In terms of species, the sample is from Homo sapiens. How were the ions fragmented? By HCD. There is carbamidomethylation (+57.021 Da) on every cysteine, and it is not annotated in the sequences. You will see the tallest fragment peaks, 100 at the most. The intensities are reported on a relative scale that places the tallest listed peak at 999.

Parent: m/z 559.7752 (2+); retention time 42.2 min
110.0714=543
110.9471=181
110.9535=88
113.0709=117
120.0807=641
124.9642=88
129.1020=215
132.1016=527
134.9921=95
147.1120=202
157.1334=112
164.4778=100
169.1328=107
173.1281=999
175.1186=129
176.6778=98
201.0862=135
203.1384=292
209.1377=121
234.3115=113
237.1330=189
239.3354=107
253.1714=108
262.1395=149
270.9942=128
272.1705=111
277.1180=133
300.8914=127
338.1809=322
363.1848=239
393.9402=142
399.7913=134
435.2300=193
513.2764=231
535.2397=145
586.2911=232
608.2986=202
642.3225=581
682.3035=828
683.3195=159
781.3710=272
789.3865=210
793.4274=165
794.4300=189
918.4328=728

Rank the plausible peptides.
  SLHVFGDTDK	99%

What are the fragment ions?
* 110.0714 = imm. H
* 120.0807 = imm. F
* 129.1020 = y1-H2O
* 147.1120 = y1
* 173.1281 = a2
* 209.1377 = HV-CO internal
* 237.1330 = HV internal
* 262.1395 = y2
* 338.1809 = b3
* 363.1848 = y3
* 535.2397 = y5
* 682.3035 = y6
* 781.3710 = y7
* 918.4328 = y8

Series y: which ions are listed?
y1, y2, y3, y5, y6, y7 and y8.

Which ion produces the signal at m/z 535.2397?
m/z 535.2397 represents y5, namely the last 5 residues (GDTDK), charge 1+.

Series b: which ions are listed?
b3.